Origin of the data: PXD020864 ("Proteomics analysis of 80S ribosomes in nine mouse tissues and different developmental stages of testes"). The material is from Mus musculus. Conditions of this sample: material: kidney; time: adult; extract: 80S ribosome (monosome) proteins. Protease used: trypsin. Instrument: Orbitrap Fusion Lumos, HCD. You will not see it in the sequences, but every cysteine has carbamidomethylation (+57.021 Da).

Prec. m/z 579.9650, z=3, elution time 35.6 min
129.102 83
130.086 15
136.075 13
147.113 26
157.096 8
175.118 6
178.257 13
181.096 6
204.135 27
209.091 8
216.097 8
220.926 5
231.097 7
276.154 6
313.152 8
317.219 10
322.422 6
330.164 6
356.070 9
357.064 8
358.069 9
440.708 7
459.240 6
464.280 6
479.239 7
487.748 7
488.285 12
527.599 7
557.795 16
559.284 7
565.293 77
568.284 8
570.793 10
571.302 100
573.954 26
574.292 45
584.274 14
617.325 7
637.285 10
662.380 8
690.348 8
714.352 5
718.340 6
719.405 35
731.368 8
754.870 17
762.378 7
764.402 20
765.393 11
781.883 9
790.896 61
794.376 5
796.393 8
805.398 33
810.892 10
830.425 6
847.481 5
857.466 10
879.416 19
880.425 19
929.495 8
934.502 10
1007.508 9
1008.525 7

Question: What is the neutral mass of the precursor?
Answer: First m/z − 1.00728, then × 3: 1736.873 Da.

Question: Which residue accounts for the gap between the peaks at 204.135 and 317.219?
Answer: A difference of 113.084 is observed; it matches leucine or isoleucine (L/I), residue mass 113.084.

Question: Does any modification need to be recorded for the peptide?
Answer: No.

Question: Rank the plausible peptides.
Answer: KTEVLCKDFENGIGK, 0.99

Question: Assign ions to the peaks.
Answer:
129.10	y1-H2O
574.29	parent-NH3+++
805.40	y14++
204.14	y2
147.11	y1
573.95	parent-H2O+++
764.40	y7
880.43	y8 isotope
879.42	y8
754.87	y13++
130.09	y1-NH3
584.27	y10++
488.29	y5
317.22	y3
1007.51	y9
796.39	b14++
731.37	b6
690.35	y12++
487.75	b8++
617.33	y6
479.24	b8-NH3++
330.16	internal TEV
714.35	b6-NH3

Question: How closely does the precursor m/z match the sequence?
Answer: Calc. m/z 579.9662, error -2.0 ppm.

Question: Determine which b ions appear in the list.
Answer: b6, b8 and b14.